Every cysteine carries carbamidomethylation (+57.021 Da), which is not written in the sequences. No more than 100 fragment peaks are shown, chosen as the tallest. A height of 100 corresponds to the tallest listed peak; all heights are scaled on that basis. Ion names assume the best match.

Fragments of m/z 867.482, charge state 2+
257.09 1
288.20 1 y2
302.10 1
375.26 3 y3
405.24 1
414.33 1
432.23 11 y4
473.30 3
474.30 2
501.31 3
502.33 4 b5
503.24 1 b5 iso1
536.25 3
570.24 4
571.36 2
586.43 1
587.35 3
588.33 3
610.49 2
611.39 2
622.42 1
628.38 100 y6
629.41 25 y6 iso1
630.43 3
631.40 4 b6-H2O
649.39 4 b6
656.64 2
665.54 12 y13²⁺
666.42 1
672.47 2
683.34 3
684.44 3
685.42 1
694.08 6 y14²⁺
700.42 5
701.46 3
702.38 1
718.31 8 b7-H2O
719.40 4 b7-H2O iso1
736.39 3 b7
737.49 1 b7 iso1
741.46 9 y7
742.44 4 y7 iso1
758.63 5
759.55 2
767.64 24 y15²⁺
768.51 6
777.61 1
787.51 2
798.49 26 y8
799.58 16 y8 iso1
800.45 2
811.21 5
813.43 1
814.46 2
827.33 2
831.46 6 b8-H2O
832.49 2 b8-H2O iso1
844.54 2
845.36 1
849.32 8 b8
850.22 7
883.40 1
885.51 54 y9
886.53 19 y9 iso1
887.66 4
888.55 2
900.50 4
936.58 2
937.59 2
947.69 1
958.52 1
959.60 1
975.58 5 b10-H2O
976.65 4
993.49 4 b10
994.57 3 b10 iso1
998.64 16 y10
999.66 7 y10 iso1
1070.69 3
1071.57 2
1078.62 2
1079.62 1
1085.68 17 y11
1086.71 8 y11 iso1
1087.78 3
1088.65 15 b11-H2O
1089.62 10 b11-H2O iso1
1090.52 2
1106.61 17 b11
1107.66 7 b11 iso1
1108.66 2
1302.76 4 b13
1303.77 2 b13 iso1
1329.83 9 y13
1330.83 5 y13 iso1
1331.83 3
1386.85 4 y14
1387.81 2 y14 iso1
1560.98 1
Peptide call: ISFGPFSLSGLPVGSLR [almost certain, 99%]
Explained intensity: 78%
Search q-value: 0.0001
Source protein: tRNA pseudouridine synthase A, putative (Tb10.70.0780, Q38AZ7)
Protein positions: 550-566

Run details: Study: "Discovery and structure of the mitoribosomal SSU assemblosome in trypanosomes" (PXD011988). Sampled organism(s): Trypanosoma brucei brucei TREU927. Recorded for this sample: strain: TREU927; material: affinity-purified mitoribosomal small subunit assembly intermediate. The proteins underwent trypsin digestion. The experiment used LTQ Orbitrap Elite as its mass spectrometer. The fragment scans are low resolution (about ±0.5 m/z).